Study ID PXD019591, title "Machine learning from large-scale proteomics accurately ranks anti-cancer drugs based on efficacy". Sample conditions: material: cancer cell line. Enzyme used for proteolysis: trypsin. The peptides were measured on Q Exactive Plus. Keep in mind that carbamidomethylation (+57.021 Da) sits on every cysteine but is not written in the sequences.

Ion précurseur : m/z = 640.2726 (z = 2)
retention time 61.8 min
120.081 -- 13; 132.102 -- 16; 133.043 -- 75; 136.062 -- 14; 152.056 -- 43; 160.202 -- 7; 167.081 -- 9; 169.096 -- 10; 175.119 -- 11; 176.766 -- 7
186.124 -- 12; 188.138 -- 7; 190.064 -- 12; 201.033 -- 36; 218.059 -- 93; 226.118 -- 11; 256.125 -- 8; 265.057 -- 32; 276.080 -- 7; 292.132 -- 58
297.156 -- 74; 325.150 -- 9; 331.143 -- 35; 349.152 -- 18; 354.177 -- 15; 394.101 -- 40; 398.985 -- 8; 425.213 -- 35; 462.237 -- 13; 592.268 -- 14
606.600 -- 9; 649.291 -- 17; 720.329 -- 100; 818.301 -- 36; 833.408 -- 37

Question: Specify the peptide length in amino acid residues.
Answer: 12 residues long.

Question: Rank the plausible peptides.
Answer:
* S(+79.97)PEPAQGALGCL (99%)

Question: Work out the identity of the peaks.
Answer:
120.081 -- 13 [?]; 132.102 -- 16 [y1+]; 133.043 -- 75 [immonium C(cam)]; 136.062 -- 14 [?]; 152.056 -- 43 [?]; 160.202 -- 7 [?]; 167.081 -- 9 [b2-H3PO4+]; 169.096 -- 10 [int(PA)]; 175.119 -- 11 [?]; 176.766 -- 7 [?]
186.124 -- 12 [?]; 188.138 -- 7 [?]; 190.064 -- 12 [int(GC-CO)]; 201.033 -- 36 [?]; 218.059 -- 93 [int(GC)]; 226.118 -- 11 [?]; 256.125 -- 8 [?]; 265.057 -- 32 [b2+]; 276.080 -- 7 [?]; 292.132 -- 58 [y2+]
297.156 -- 74 [int(PAQ)]; 325.150 -- 9 [?]; 331.143 -- 35 [y3-H2O+]; 349.152 -- 18 [y3+]; 354.177 -- 15 [int(PAQG)]; 394.101 -- 40 [b3+]; 398.985 -- 8 [?]; 425.213 -- 35 [int(PAQGA)]; 462.237 -- 13 [y4+]; 592.268 -- 14 [b6-H3PO4+]
606.600 -- 9 [?]; 649.291 -- 17 [b7-H3PO4+]; 720.329 -- 100 [b8-H3PO4+]; 818.301 -- 36 [b8+]; 833.408 -- 37 [b9-H3PO4+]

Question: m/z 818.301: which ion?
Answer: Assignment for m/z 818.301: b8+, i.e. the first 8 residues (SPEPAQGA), charge 1+.

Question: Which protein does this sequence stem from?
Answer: H2.0-like homeobox protein (HLX, Q14774), residues 477 to 488.

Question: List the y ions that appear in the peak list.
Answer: y1, y2, y3 and y4.

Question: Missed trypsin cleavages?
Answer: No.